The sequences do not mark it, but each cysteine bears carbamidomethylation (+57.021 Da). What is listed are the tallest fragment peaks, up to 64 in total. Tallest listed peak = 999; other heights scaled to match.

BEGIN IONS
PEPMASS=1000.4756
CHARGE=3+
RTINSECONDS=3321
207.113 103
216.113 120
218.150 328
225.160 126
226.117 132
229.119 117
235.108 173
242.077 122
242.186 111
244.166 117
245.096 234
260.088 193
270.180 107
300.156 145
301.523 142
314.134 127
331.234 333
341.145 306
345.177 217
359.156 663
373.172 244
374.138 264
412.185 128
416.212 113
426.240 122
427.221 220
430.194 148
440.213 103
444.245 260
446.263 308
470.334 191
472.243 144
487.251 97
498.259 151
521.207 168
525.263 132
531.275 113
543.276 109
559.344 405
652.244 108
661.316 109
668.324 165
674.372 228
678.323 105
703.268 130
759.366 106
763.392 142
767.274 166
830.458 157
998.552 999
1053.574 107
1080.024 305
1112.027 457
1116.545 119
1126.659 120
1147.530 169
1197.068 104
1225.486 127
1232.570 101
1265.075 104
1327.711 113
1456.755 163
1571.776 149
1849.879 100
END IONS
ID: VGSDIAYAPM(ox)EFMDESNKPAGVDIDIAK
Certainty: 75%
Could also be: VGSDIAYAPMEFM(ox)DESNKPAGVDIDIAK (20%)
The site of the modification is ambiguous.
Precursor neutral mass: 2998.405 Da
Peak identities, assuming the first: 998.552 y10+, 359.156 b4+, 1112.027 y20++, 559.344 y5+, 331.234 y3+, 218.150 y2+, 446.263 y4+, 341.145 b4-H2O+, 1080.024 y20-CH4SO++, 374.138 internal PM(ox)E, 444.245 a5+, 373.172 internal GSDI, 245.096 internal PM(ox), 674.372 y6+, 260.088 internal GSD, 235.108 internal AY, 1147.530 y21++, 521.207 internal PM(ox)EF, 767.274 internal PM(ox)EFMD, 1456.755 y14+, 830.458 y8+, 1571.776 y15+, 300.156 internal DIA, 472.243 b5+, 226.117 b3-H2O+, 525.263 b6-H2O+, 242.077 internal GSD-H2O, 1126.659 y11+, 229.119 internal DI, 1327.711 y13+, 543.276 b6+, 652.244 internal PM(ox)EFM, 759.366 b8-H2O+, 207.113 internal AY-CO, 440.213 internal PAGVD, 1849.879 y17+

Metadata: Source organism: Streptomyces peucetius subsp. caesius. enzyme=trypsin. Spectra were acquired by HCD fragmentation; the instrument was Q Exactive HF.